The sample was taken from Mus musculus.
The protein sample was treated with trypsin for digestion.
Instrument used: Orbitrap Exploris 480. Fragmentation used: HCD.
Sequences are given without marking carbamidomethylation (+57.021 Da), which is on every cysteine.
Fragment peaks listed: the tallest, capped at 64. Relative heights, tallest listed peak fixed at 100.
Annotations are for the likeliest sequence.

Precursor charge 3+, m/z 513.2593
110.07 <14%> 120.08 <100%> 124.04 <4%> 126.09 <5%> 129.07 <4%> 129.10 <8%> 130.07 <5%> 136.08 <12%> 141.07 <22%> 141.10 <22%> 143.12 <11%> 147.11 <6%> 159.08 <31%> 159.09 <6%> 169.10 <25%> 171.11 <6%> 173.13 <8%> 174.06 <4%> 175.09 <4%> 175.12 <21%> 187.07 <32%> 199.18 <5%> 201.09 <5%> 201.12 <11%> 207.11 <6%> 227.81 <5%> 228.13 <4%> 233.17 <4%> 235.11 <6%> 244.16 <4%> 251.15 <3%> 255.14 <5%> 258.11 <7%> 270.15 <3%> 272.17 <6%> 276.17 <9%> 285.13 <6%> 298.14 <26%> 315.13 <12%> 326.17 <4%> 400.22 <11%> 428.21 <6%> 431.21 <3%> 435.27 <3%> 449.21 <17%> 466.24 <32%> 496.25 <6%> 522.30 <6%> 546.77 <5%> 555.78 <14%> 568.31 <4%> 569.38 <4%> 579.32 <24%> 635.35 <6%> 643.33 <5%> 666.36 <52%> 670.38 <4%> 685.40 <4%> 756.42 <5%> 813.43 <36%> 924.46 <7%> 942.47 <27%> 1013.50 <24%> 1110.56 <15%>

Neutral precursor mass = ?
1536.756 Da [(m/z − 1.00728) × 3].

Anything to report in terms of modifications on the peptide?
Yes, this peptide has oxidation to kynurenine on W12.

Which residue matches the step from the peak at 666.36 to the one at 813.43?
The interval measures 147.07 and matches phenylalanine (F), residue mass 147.07.

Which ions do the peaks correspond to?
F immonium 120.08, int(AG) 129.07, int(PA-CO) 141.10, int(GI-CO) 143.12, a2 159.08, W immonium 159.09, int(PA) 169.10, int(GI) 171.11, int(SI-CO) 173.13, y1 175.12, b2 187.07, int(EA) 201.09, int(SI) 201.12, int(FS-CO) 207.11, int(FS) 235.11, b3 258.11, y2 276.17, int(PAE) 298.14, b4 315.13, a5 400.22, b5 428.21, y3-NH3 449.21, y3 466.24, y9-H2O^2+ 546.77, y9^2+ 555.78, y4 579.32, y5 666.36, y6 813.43, y7-H2O 924.46, y7 942.47, y8 1013.50, y9 1110.56

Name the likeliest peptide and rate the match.
#1 GEAGIPAEFSIW[+3.9949]TR | strong, 90%